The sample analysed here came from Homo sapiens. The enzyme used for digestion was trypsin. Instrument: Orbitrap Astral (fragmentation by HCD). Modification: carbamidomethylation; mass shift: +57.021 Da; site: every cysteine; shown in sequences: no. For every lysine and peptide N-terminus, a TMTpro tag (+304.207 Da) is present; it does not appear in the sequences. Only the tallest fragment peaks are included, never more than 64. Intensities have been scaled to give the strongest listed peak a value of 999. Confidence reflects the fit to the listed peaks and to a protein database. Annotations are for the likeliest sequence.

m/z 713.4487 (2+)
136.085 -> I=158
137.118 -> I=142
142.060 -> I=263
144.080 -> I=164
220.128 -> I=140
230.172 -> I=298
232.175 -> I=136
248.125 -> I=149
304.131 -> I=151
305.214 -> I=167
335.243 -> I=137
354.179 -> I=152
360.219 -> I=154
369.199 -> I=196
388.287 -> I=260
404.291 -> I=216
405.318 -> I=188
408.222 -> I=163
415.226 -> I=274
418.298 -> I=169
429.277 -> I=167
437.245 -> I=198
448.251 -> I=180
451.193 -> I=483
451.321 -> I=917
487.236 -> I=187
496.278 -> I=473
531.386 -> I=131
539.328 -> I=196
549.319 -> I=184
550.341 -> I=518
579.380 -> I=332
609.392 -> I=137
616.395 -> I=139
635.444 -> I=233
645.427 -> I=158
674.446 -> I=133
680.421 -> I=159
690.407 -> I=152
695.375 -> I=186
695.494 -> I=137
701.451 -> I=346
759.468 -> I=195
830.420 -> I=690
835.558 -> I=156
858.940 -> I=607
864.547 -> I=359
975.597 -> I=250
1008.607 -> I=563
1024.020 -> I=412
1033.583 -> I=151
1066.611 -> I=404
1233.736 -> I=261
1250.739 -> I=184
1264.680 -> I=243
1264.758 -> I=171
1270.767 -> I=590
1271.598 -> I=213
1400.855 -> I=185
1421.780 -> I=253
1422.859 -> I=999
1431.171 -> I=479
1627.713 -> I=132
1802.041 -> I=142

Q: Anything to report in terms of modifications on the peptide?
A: The answer is no.

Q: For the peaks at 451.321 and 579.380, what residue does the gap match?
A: Gap of 128.059 observed, consistent with residue mass 128.059 for glutamine (Q).

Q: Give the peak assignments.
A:
- y1 +K, 451.321
- y2 +Q, 579.380
- y3 +T, 680.421
- y6 +LNT, 1008.607
- b1 +L, 418.298
- b2 +L, 531.386
- b3 +N, 645.427
- b6 +TTQ, 975.597
- tag ion, 305.214

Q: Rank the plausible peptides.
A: LLNTTQK (98%)

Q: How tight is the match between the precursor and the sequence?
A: A theoretical m/z of 713.4497 puts the error at -1.4 ppm.